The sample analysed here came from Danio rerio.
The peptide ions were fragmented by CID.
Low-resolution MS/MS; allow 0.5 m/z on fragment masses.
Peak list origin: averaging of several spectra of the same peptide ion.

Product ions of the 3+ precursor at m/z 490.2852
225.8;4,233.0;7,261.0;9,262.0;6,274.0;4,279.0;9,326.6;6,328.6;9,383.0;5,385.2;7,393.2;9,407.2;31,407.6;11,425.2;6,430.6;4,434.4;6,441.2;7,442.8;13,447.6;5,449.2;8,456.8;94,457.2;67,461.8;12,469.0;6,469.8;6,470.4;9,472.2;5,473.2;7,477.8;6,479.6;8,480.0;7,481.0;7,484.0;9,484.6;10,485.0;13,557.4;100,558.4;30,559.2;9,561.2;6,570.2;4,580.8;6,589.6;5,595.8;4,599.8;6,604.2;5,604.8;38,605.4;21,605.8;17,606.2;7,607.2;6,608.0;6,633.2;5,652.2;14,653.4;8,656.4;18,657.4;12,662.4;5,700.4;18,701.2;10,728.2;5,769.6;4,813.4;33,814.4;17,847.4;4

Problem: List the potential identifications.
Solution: IFPVDQLVPEAIK (near certain)

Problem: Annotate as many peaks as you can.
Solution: 261.0 b2; 328.6 y6++; 385.2 y7++; 407.2 b7++; 456.8 b8++; 484.6 p-H2O+++; 557.4 y5; 558.4 y5 isotope; 604.8 y11++; 656.4 y6; 700.4 b6; 769.6 y7; 813.4 b7; 814.4 b7 isotope

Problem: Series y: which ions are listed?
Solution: y5, y6, y7 and y11.

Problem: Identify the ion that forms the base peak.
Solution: Ion: y5. m/z: 557.4. Corresponds to the last 5 residues (PEAIK), charge 1+.

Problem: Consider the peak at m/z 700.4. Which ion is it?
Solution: For m/z 700.4, the assignment is b6: the first 6 residues (IFPVDQ), charge 1+.